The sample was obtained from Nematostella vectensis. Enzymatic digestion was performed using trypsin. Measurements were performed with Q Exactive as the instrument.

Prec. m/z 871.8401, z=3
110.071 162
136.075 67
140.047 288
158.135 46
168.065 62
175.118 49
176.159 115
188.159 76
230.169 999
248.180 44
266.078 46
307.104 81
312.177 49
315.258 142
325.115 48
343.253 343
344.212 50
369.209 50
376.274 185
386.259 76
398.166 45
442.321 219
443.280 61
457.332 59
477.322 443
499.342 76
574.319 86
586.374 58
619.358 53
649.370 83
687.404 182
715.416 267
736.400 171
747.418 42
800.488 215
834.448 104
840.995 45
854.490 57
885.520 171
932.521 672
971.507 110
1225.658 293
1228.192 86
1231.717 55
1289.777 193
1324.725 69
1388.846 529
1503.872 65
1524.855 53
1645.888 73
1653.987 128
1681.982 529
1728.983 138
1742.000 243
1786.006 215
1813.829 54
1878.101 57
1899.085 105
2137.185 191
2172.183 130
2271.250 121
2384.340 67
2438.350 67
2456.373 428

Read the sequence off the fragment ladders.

The precursor ion (m/z 871.8401, charge 3+) has a neutral mass of 2612.498 Da.

Beginning at water plus a proton (19.018), read the y ions from the C-terminus:
y1 376.274: +357.256 = K(+229.16)
y2 477.322: +101.048 = T
y4 649.370: +172.048 = tentatively D + G, order unknown
y5 736.400: +87.030 = S
y7 932.521: +196.121 = tentatively P + V, order unknown
y8 1289.777: +357.256 = K(+229.16)
y9 1388.846: +99.069 = V
y10 1503.872: +115.026 = D
y12 1728.983: +225.111 = tentatively P + Q, order unknown
y13 1786.006: +57.023 = G
y14 1899.085: +113.079 = L/I
y? 2172.183: +273.098 = tentatively C(+57.02) + L/I, or S + W, order unknown
y? 2271.250: +99.067 = V
Final y -> MH+: 342.26 = L/I with the terminal +229.16

The b ladder begins at 1.007 (a proton) and is read from the N-terminus:
b1 343.253: +342.246 = L/I with the terminal +229.16
b2 442.321: +99.068 = V
b3 499.342: +57.021 = G
b4 586.374: +87.032 = S
b5 715.416: +129.042 = E
b7 885.520: +170.104 = tentatively A + V, or G + L/I, order unknown
b? 1225.658: +340.138 = residues not identified by this step
b? 1324.725: +99.067 = V
b? 1681.982: +357.257 = K(+229.16)
b? 1878.101: +196.119 = tentatively P + V, order unknown
b? 2137.185: +259.084 = tentatively C(+57.02) + V, or M + Q, order unknown
(MH+ - H2O) less the final b ion: 458.31 = tentatively K(+229.16) + T, order unknown

What the steps support is (+229.16)-LVGSELG[225.111]DVK(+229.16)[196.119]S[172.048]TK(+229.16); they leave the rest open. Any L could be I.

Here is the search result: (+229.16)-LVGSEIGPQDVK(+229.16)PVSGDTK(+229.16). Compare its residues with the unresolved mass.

PQ accounts for the 225.111 gap (calc. 225.111).
PV accounts for the 196.119 gap (calc. 196.121).
GD accounts for the 172.048 gap (calc. 172.048).
The peptide's calculated mass is 2612.499 Da.

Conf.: 0.99
Explained peaks:
  376.274 y1
  477.322 y2
  649.370 y4
  736.400 y5
  932.521 y7
  1289.777 y8
  1388.846 y9
  1503.872 y10
  1728.983 y12
  1786.006 y13
  1899.085 y14
  2172.183 y17
  2271.250 y18
  343.253 b1
  442.321 b2
  499.342 b3
  586.374 b4
  715.416 b5
  885.520 b7
  1225.658 b10
  1324.725 b11
  1681.982 b12
  1878.101 b14
  2137.185 b17
  315.258 a1
  1653.987 a12
  398.166 internal GPQD
  457.332 internal VK(+229.16)
  230.169 tag ion